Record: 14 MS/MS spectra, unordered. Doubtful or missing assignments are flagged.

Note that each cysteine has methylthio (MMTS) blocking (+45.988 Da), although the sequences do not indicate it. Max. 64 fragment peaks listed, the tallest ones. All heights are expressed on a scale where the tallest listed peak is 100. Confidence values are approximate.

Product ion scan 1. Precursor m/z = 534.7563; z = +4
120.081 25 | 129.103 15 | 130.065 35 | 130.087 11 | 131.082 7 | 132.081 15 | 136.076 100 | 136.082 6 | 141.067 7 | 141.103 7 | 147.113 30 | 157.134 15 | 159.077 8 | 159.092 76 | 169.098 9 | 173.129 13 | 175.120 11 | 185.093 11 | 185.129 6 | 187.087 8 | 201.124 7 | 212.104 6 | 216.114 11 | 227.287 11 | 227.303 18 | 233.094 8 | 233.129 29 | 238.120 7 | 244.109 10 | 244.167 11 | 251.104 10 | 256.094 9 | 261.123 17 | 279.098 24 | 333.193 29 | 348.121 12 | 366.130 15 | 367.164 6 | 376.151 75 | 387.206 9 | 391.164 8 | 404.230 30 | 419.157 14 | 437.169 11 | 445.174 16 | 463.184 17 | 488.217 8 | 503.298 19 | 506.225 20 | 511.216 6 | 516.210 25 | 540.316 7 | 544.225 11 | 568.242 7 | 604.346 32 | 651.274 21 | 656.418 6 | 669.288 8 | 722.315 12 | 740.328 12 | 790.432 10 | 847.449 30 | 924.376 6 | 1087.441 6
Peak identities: none made
Best hit: no peptide assigned

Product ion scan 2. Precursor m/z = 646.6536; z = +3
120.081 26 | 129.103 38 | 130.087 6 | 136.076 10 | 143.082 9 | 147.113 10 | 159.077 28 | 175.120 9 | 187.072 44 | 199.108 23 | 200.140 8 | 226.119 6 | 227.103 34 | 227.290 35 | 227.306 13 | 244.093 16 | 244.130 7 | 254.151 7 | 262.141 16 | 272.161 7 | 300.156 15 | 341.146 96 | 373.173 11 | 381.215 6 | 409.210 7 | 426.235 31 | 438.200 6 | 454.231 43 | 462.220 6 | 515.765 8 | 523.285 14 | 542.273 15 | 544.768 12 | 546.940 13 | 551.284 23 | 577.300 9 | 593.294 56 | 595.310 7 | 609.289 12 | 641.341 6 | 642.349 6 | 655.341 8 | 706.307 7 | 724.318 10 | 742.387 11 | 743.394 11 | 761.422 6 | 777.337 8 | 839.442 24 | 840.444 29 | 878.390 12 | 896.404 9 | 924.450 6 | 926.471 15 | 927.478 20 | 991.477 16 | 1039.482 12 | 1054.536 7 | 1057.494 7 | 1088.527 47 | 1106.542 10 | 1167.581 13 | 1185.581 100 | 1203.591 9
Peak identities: none made
Best hit: none found

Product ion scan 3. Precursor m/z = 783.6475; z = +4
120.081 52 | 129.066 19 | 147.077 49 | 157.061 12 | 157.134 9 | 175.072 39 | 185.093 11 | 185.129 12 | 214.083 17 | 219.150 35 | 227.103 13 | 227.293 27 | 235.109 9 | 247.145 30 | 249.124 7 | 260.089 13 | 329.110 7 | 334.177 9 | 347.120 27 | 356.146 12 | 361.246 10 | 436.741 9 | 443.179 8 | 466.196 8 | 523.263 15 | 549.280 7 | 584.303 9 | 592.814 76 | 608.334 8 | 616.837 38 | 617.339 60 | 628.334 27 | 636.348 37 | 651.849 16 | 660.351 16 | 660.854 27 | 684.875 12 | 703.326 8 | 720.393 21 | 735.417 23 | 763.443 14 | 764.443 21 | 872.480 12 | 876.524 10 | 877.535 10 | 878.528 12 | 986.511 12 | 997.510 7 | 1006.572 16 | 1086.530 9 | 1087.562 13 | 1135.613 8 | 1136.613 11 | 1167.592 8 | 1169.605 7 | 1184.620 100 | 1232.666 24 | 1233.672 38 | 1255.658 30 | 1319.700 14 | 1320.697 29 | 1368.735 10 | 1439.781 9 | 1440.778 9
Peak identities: 523.26 y4, 636.35 y5 +L, 735.42 y6 +V, 872.48 y7 +H, 436.74 y7²⁺, 986.51 y8 +N, 1087.56 y9 +T, 1184.62 y10 +P, 592.81 y10²⁺, 1255.66 y11 +A, 628.33 y11²⁺, 1368.74 y12 +L, 684.88 y12²⁺, 1439.78 y13 +A, 720.39 y13²⁺, 1319.70 y24²⁺, 175.07 b2 +SS, 347.12 b4 +GD, 1167.59 y10-NH3, 584.30 y10-NH3²⁺, 157.06 b2-H2O, 214.08 b3-H2O, 329.11 b4-H2O, 147.08 a2, 157.13 int AI-CO, 185.13 int AI, 235.11 int FS, 249.12 int FT, 260.09 int SGD, 549.28 int PTNHV, 120.08 Imm-F, 1440.78 y13 13C
Best hit: SSGDFTTAINHFTEAIALAPTNHVLFSNR
Est. probability: 90%

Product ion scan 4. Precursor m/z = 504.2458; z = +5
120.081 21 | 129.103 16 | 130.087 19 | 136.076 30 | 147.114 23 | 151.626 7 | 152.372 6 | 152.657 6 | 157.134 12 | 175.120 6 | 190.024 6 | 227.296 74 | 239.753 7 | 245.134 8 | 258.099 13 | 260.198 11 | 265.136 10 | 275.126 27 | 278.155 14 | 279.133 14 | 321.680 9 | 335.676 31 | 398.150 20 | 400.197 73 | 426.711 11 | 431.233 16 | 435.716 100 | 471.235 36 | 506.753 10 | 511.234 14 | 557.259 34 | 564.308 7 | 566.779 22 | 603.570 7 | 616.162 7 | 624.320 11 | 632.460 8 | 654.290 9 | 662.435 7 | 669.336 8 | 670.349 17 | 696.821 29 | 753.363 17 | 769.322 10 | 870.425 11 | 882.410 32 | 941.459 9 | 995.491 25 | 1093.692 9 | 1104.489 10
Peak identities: 147.11 y1 +K, 278.16 y2 +M, 654.29 y6, 769.32 y7 +D, 882.41 y8 +L, 995.49 y9 +I, 566.78 y10²⁺ +H, 696.82 y12²⁺ +ME, 753.36 y13²⁺ +I, 275.13 b2 +HH, 557.26 b5 +PGQ, 279.13 b5²⁺, 670.35 b6 +I, 335.68 b6²⁺, 400.20 b7²⁺ +E, 870.43 b8 +A, 435.72 b8²⁺, 941.46 b9 +A, 471.24 b9²⁺, 506.75 b10²⁺ +A, 129.10 y1-H2O, 130.09 y1-NH3, 426.71 b8-H2O²⁺, 245.13 int IM, 398.15 int MEH, 511.23 int IMEH, 136.08 Imm-Y
Best hit: HHPGQIEAAAIMEHILDGS[-18.0106]SYMK
Est. probability: 40%
Alternatives: HHPGQIEAAAIMEHILDGSS[-18.0106]YMK (40%); HHPGQIEAAAIMEHILD[-18.0106]GSSYMK (5%)

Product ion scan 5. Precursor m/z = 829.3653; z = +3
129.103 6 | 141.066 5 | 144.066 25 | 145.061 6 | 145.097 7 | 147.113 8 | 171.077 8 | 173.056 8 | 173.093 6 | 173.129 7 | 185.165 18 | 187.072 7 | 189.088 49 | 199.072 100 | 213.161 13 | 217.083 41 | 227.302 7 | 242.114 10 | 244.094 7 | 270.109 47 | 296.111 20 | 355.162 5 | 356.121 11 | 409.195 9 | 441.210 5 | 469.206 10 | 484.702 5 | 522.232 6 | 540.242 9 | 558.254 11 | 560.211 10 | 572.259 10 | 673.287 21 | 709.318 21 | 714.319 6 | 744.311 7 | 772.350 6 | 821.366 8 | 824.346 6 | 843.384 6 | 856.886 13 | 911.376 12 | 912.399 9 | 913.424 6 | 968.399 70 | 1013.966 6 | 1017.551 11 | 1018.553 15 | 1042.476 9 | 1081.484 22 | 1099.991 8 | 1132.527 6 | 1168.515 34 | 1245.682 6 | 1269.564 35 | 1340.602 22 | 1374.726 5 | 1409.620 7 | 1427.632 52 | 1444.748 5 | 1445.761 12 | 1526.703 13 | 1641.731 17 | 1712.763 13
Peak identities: 147.11 y1 +K, 296.11 y2 +C, 409.20 y3 +I, 572.26 y4 +Y, 709.32 y5 +H, 355.16 y5²⁺, 824.35 y6 +D, 911.38 y7 +S, 968.40 y8 +G, 484.70 y8²⁺, 1081.48 y9 +I, 1168.52 y10 +S, 1269.56 y11 +T, 1340.60 y12 +A, 1427.63 y13 +S, 714.32 y13²⁺, 1526.70 y14 +V, 1641.73 y15 +D, 821.37 y15²⁺, 1712.76 y16 +A, 856.89 y16²⁺, 913.42 y17²⁺ +L, 1013.97 y20²⁺ +GGS, 1042.48 y21²⁺ +G, 1099.99 y22²⁺ +N[+0.9840], 217.08 b2 +DT, 129.10 y1-H2O, 1409.62 y13-H2O, 199.07 b2-H2O, 270.11 b3-H2O, 189.09 a2, 145.06 int GS, 145.10 int TA-CO, 173.06 int N[+0.9840]G, 173.09 int TA, 187.07 int AN[+0.9840], 244.09 int AN[+0.9840]G
Best hit: DTAN[+0.9840]GGGSLADVSATSIGSDHYICK
Est. probability: 99%

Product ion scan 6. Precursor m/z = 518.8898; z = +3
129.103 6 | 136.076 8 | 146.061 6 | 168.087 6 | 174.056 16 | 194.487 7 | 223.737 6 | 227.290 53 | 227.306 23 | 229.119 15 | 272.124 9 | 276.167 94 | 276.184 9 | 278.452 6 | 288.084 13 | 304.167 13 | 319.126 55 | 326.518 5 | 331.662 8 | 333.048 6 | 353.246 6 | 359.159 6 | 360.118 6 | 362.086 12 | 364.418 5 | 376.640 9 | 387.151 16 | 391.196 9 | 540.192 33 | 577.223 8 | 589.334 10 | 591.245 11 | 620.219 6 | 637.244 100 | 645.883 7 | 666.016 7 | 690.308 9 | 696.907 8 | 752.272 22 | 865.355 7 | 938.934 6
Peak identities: 276.17 y2 +TR, 391.20 y3 +D, 540.19 y4 +C, 637.24 y5 +P, 319.13 y5²⁺, 752.27 y6 +D, 376.64 y6²⁺, 865.36 y7 +I, 304.17 b2 +LW[+3.9949], 591.25 b5 +DDG, 690.31 b6 +V, 620.22 y5-NH3, 229.12 int ID, 272.12 int DGV, 288.08 int DDG, 362.09 int DPC, 387.15 int DDGV
Best hit: LW[+3.9949]DDGVIDPCDTR
Est. probability: 90%

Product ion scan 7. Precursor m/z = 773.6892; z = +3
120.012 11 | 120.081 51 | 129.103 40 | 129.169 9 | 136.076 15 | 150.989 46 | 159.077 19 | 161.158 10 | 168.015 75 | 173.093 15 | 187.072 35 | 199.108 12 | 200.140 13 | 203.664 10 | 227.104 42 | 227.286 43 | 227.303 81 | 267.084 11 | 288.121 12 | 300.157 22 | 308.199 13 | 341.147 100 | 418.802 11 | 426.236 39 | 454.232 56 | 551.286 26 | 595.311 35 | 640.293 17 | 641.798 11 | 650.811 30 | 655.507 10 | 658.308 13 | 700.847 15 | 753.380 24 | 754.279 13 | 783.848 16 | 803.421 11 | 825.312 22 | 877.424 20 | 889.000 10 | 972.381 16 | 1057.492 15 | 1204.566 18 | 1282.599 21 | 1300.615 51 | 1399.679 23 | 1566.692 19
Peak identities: 168.02 y1 +C, 267.08 y2 +V, 754.28 y6, 825.31 y7 +A, 972.38 y8 +F, 1566.69 y14, 783.85 y14²⁺, 187.07 b2 +DA, 300.16 b3 +I, 640.29 b6 +PEN, 753.38 b7 +L, 159.08 a2, 288.12 int TAD, 308.20 int LPP, 341.15 int PEN, 454.23 int IPEN, 551.29 int PENLP, 595.31 int PPLTAD, 120.08 Imm-F
Best hit: DAIPENLPPLTADFAEDKDVC
Est. probability: 90%

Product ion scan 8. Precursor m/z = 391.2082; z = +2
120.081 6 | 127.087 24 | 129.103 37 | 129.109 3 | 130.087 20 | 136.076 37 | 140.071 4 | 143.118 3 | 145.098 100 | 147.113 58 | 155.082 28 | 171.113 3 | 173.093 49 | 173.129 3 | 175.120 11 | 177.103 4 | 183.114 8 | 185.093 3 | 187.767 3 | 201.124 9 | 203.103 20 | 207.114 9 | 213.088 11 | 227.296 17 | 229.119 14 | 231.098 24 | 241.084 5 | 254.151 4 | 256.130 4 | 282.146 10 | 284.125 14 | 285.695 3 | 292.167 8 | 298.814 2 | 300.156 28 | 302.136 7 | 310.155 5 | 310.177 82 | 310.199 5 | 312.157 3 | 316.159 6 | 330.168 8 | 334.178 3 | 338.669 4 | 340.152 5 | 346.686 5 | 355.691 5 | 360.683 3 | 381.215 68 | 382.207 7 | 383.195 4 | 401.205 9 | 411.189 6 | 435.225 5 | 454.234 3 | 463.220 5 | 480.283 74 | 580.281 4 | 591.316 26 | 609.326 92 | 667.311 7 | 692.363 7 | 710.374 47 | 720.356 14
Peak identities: 147.11 y1 +K, 310.18 y2 +Y, 381.22 y3 +A, 480.28 y4 +V, 609.33 y5 +E, 710.37 y6 +T, 355.69 y6²⁺, 173.09 b2 +AT, 302.14 b3 +E, 401.21 b4 +V, 129.10 y1-H2O, 130.09 y1-NH3, 292.17 y2-H2O, 591.32 y5-H2O, 692.36 y6-H2O, 346.69 y6-H2O²⁺, 155.08 b2-H2O, 284.13 b3-H2O, 383.20 b4-H2O, 454.23 b5-H2O, 145.10 a2, 382.21 parent-H2O²⁺, 143.12 int VA-CO, 171.11 int VA, 201.12 int EV-CO, 203.10 int TE-CO, 213.09 int TE-H2O, 229.12 int EV, 231.10 int TE, 282.15 int EVA-H2O, 300.16 int EVA, 312.16 int TEV-H2O, 330.17 int TEV, 334.18 int VAY, 463.22 int EVAY, 136.08 Imm-Y
Best hit: ATEVAYK
Est. probability: 99%

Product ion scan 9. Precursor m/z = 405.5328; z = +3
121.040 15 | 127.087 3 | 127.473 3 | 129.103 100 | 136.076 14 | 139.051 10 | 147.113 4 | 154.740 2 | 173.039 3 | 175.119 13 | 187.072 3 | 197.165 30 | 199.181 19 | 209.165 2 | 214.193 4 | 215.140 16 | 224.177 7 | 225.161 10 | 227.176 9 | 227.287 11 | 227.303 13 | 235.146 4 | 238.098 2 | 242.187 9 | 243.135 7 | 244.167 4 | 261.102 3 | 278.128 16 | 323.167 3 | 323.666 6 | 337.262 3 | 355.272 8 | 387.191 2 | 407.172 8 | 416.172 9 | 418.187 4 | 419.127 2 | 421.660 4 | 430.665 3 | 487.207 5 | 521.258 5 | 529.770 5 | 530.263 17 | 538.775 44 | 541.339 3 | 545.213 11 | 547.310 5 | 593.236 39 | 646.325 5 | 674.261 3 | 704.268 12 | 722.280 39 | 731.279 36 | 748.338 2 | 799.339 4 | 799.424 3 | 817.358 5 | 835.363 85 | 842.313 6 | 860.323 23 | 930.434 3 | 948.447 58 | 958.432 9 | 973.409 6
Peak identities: none made
Best hit: unknown

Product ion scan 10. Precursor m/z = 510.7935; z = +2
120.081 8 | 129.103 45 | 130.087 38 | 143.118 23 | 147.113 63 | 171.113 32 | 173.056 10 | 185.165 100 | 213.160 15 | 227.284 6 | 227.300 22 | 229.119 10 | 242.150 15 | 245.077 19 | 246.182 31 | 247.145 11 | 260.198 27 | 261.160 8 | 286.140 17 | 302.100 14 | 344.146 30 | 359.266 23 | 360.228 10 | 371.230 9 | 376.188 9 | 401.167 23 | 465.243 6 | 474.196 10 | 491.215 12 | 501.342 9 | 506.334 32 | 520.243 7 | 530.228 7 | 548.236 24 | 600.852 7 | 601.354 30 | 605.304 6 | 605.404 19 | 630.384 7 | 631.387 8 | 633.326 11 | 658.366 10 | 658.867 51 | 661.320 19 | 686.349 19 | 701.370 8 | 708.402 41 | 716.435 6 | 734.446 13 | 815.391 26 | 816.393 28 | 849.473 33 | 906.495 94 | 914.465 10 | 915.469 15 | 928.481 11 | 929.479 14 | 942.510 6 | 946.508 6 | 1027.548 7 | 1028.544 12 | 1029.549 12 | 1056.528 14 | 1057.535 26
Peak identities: 147.11 y1 +K, 246.18 y2 +V, 359.27 y3 +I, 506.33 y4 +F, 605.40 y5 +V, 734.45 y6 +E, 849.47 y7 +D, 906.50 y8 +G, 171.11 b2 +LG, 286.14 b3 +D, 661.32 b6 +EVF, 129.10 y1-H2O, 130.09 y1-NH3, 716.44 y6-H2O, 143.12 a2, 633.33 a6, 302.10 int GDE, 344.15 int DEV, 360.23 int VFI, 376.19 int EVF, 401.17 int GDEV, 491.22 int DEVF, 120.08 Imm-F
Best hit: LGDEVFIVK selected as M+1
Est. probability: 99%

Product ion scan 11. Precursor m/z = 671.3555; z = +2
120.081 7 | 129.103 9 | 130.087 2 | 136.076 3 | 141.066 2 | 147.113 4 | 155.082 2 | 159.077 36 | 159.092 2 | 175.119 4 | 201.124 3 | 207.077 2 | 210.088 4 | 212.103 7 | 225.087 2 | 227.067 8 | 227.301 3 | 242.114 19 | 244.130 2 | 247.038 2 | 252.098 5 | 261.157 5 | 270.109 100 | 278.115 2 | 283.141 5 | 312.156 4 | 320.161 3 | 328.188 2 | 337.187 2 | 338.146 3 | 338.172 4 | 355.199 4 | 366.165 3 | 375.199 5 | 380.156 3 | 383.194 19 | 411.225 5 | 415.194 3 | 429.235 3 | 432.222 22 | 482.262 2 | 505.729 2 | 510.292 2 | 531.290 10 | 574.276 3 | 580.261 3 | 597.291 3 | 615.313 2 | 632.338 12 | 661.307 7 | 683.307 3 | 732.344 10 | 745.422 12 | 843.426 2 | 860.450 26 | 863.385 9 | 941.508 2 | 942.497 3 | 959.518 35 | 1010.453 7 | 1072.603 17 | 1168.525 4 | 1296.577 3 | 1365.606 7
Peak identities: 147.11 y1 +K, 261.16 y2 +N, 375.20 y3 +N, 432.22 y4 +G, 531.29 y5 +V, 632.34 y6 +T, 745.42 y7 +L, 860.45 y8 +D, 959.52 y9 +V, 1072.60 y10 +I, 270.11 b2 +[+26.0157]-DQ, 383.19 b3 +I, 482.26 b4 +V, 597.29 b5 +D, 129.10 y1-H2O, 130.09 y1-NH3, 244.13 y2-NH3, 415.19 y4-NH3, 615.31 y6-NH3, 843.43 y8-NH3, 941.51 y9-H2O, 942.50 y9-NH3, 252.10 b2-H2O, 366.17 b3-NH3, 580.26 b5-NH3, 242.11 a2, 355.20 a3, 201.12 int TV, 328.19 int IVD, 429.24 int VDLT
Best hit: [+26.0157]-DQIVDLTVGNNK
Est. probability: 80%

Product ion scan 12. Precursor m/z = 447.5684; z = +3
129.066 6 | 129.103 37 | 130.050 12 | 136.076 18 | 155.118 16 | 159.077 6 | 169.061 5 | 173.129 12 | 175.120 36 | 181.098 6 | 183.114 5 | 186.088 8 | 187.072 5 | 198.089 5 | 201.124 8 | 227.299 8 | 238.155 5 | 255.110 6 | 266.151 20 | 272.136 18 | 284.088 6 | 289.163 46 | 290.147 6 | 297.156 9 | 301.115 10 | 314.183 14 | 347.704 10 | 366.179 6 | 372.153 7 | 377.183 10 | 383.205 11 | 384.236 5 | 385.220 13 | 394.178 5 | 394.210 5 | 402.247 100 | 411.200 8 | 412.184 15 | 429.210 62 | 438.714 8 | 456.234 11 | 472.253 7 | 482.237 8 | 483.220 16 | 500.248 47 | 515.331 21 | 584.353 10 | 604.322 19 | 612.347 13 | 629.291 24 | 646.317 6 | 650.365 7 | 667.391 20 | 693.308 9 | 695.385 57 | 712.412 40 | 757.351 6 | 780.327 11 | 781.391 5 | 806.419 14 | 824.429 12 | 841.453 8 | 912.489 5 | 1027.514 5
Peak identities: 175.12 y1 +R, 289.16 y2 +N, 402.25 y3 +L, 515.33 y4 +L, 584.35 y5 +S[-18.0106], 712.41 y6 +Q, 841.45 y7 +E, 912.49 y8 +A, 1027.51 y9 +D, 314.18 b3 +KGQ, 429.21 b4 +D, 500.25 b5 +A, 629.29 b6 +E, 757.35 b7 +Q, 272.14 y2-NH3, 384.24 y3-H2O, 385.22 y3-NH3, 695.39 y6-NH3, 347.70 y6-H2O²⁺, 824.43 y7-NH3, 297.16 b3-NH3, 411.20 b4-H2O, 412.18 b4-NH3, 482.24 b5-H2O, 483.22 b5-NH3, 472.25 a5, 155.12 int S[-18.0106]L-CO, 159.08 int DA-CO, 183.11 int S[-18.0106]L, 186.09 int GQ, 187.07 int DA, 198.09 int QS[-18.0106], 301.12 int GQD, 372.15 int GQDA
Best hit: KGQDAEQS[-18.0106]LLNR
Est. probability: 90%

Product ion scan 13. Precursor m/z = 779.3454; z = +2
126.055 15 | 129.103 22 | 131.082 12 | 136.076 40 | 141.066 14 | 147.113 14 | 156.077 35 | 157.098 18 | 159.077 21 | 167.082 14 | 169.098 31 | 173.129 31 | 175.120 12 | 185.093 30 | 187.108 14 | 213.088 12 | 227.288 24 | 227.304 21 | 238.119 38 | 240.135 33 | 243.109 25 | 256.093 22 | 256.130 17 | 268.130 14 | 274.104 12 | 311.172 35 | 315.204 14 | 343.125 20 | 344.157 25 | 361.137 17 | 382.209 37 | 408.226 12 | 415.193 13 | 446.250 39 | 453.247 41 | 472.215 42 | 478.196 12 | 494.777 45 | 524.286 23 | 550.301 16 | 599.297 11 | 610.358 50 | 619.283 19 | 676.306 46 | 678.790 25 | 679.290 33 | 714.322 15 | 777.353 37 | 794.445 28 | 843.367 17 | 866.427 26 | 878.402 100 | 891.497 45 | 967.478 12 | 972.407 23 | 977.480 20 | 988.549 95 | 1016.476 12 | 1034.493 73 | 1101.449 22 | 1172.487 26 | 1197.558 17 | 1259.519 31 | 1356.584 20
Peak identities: 156.08 y1 +H, 243.11 y2 +S, 344.16 y3 +T, 415.19 y4 +A, 472.22 y5 +G, 619.28 y6 +F, 676.31 y7 +G, 777.35 y8 +T, 878.40 y9 +T, 977.48 y10 +V, 1034.49 y11 +G, 1197.56 y12 +Y, 159.08 b2 +GT, 274.10 b3 +D, 361.14 b4 +S, 1016.48 y11-H2O, 141.07 b2-H2O, 256.09 b3-H2O, 343.13 b4-H2O, 131.08 a2, 136.08 Imm-Y
Best hit: GTDSYGVTTGFGATSH
Est. probability: 99%

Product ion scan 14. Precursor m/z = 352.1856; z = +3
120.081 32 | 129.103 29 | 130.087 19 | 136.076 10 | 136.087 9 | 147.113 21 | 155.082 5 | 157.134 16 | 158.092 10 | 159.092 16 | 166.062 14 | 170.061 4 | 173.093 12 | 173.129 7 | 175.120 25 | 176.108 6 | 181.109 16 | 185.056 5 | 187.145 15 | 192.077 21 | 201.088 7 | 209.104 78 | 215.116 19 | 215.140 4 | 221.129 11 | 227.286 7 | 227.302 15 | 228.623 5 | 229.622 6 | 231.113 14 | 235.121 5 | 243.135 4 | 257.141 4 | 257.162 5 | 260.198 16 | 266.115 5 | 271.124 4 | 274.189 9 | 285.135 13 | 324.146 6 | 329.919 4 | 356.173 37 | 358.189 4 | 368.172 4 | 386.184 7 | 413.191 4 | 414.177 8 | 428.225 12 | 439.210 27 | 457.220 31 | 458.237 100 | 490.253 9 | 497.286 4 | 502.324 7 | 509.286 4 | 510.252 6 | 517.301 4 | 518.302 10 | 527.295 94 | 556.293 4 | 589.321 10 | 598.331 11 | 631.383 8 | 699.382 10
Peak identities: 175.12 y1 +R, 274.19 y2 +V, 527.30 y5 +PS[-18.0106]S, 598.33 y6 +A, 699.38 y7 +T, 209.10 b2 +AH, 356.17 b3 +F, 457.22 b4 +T, 158.09 y1-NH3, 257.16 y2-NH3, 509.29 y5-H2O, 439.21 b4-H2O, 510.25 b5-H2O, 181.11 a2, 155.08 int TA-H2O, 173.09 int TA, 257.14 int HF-CO, 285.14 int HF, 368.17 int HFT-H2O, 386.18 int HFT, 120.08 Imm-F
Best hit: AHFTAPS[-18.0106]SVR
Est. probability: 45%
Alternatives: AHFTAPSS[-18.0106]VR (45%)

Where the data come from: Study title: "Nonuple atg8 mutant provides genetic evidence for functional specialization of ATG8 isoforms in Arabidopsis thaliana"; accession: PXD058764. Taxon: Arabidopsis thaliana. Experimental condition: strain: Col-0; material: seedlings, 7-day-old; extract: streptavidin pull-down of biotinylated proteins, on-bead trypsin digest. Cleaved with trypsin. Fragmentation by HCD; spectra measured on Orbitrap Exploris 480.